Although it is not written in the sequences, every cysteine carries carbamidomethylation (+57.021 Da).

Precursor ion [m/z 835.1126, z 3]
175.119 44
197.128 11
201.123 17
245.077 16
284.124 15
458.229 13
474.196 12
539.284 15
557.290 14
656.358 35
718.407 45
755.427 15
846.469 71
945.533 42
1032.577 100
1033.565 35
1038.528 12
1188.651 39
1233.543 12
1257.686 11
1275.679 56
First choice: VTDGALVVVDCVSGVSVQTETVLR (probable)
Modifications: only the fixed ones
Chemical formula: C106H183N29O38S
Calculated mass: 2502.3000 Da
Precursor error: +6.4 ppm
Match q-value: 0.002
Taxon: Dreissena polymorpha
Observed mass: 2502.316 Da
Residues whose order the peaks leave open: V1-T2, D3-L6, V9-V12, G14-V15, T19-L23
Annotated peaks:
y1+	175.119
b2+	201.123
int VVDC	474.196
b6-H2O+	539.284
b6+	557.290
b7+	656.358
y6+	718.407
b8+	755.427
y7+	846.469
y8+	945.533
y9+	1032.577
y11+	1188.651
y12-H2O+	1257.686
y12+	1275.679

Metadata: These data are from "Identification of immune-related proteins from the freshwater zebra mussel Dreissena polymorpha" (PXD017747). The sample under study is from Dreissena polymorpha. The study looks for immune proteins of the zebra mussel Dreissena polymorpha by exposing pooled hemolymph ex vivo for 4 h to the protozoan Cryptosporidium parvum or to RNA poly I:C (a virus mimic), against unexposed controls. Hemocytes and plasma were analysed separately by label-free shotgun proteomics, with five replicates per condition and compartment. Hemolymph centrifuged into hemocytes (Tri-reagent extraction) and plasma (acetone precipitation); short SDS-PAGE migration, single band, trypsin digestion; nanoLC C18 90 min gradient, Q Exactive HF data-dependent Top20, spectral counting. The digest was prepared with trypsin. Acquisition was done on Q Exactive HF.